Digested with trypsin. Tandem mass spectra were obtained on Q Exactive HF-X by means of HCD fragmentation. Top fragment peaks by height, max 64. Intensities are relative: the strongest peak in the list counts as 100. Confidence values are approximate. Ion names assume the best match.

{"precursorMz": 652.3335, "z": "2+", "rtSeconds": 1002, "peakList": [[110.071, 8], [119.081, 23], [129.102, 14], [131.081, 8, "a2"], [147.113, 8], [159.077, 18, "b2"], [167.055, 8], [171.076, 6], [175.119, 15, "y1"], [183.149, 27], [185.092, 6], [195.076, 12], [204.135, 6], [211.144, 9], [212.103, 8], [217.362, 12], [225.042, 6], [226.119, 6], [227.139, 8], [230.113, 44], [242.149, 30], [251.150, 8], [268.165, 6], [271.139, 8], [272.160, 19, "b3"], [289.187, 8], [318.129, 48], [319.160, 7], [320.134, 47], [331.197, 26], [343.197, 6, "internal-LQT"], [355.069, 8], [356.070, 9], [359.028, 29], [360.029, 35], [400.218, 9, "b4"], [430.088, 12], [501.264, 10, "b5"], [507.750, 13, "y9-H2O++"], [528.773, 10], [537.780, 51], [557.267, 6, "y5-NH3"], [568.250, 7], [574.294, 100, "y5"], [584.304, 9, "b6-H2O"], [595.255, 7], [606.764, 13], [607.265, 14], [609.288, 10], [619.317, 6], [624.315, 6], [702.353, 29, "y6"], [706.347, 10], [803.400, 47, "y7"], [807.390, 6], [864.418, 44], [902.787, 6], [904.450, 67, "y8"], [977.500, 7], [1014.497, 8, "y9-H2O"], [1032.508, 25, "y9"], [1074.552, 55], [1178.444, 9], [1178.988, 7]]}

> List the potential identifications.
#1 SALQTTQPSSQR (high)